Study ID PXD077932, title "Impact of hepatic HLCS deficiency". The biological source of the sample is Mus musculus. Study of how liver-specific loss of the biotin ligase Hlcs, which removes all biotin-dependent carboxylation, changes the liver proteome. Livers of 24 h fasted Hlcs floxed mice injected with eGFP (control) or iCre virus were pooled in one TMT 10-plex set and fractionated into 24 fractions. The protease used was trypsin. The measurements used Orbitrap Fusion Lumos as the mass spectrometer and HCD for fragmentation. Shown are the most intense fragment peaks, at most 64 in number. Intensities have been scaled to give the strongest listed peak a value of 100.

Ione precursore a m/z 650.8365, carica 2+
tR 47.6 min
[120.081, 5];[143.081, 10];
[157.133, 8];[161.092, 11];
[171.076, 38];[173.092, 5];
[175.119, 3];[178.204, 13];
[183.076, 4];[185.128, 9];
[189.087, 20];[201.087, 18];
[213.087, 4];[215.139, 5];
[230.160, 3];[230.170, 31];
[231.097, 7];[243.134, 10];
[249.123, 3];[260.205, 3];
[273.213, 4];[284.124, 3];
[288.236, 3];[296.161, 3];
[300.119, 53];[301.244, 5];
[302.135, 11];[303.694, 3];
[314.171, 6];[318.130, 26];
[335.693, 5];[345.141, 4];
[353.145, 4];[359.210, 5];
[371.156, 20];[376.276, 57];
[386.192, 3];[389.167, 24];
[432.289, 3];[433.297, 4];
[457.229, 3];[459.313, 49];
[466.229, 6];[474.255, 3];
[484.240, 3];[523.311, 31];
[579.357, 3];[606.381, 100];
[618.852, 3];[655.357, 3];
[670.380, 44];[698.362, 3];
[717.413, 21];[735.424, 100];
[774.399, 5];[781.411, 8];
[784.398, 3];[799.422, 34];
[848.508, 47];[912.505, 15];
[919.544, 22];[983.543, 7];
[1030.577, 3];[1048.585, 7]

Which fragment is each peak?
- 735.424: y4-CH4SO
- 606.381: y3-CH4SO
- 376.276: y1
- 300.119: b3-H2O
- 459.313: y2-CH4SO
- 848.508: y5-CH4SO
- 670.380: y3
- 171.076: b2-H2O
- 799.422: y4
- 230.170: intact tag
- 523.311: y2
- 318.130: b3
- 389.167: b4
- 919.544: y6-CH4SO
- 189.087: b2
- 371.156: b4-H2O
- 201.087: EA internal
- 912.505: y5
- 302.135: TEA internal
- 161.092: a2
- 243.134: LE internal
- 185.128: AL internal
- 157.133: AL-CO internal
- 781.411: y4-H2O
- 983.543: y6
- 1048.585: y7-CH4SO
- 231.097: TE internal
- 314.171: EAL internal
- 120.081: Imm-F
- 173.092: EA-CO internal
- 215.139: LE-CO internal
- 183.076: EA-H2O internal
- 213.087: TE-H2O internal
- 484.240: b5-H2O
- 296.161: EAL-H2O internal
- 284.124: TEA-H2O internal

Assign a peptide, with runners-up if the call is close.
STEALEFM(ox)K(tmt)
Certainty: 0.99

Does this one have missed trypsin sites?
None were missed.

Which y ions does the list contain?
y1, y2, y3, y4, y5 and y6.